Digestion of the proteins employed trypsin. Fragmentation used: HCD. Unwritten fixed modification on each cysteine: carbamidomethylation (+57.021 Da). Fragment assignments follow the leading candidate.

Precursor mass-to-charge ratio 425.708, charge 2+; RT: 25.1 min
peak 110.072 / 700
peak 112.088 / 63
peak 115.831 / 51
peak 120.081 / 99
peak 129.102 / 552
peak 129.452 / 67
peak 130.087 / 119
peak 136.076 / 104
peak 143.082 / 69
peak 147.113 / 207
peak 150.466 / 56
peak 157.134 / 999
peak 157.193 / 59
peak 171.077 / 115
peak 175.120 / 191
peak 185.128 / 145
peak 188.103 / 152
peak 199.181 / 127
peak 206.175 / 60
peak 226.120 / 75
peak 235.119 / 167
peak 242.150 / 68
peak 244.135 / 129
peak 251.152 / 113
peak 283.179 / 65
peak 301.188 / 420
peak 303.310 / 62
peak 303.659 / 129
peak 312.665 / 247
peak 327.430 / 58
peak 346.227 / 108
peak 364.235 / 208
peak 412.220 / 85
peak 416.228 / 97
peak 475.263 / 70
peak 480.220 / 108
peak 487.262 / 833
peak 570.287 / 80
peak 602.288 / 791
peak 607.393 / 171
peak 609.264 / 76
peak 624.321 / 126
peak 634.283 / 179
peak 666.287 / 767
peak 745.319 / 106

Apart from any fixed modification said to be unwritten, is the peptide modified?
Yes, this peptide carries oxidation on M6.

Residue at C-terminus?
Arginine [R].

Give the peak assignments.
y1 175.120, y4 480.220, y5 609.264, y6 666.287, b2 185.128, b3 242.150, y6-CH4SO 602.288, a2 157.134, imm(R-NH3) 112.088

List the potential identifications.
AIGEGM(ox)TR (0.98)

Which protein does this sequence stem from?
V-type proton ATPase subunit B, kidney isoform (ATP6V1B1, P15313, Homo sapiens), residues 399 to 406; the same sequence is also encoded elsewhere (other genes: 2).

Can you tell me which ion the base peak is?
The m/z 157.134 peak is a2, meaning the first 2 residues (AI), charge 1+, minus CO.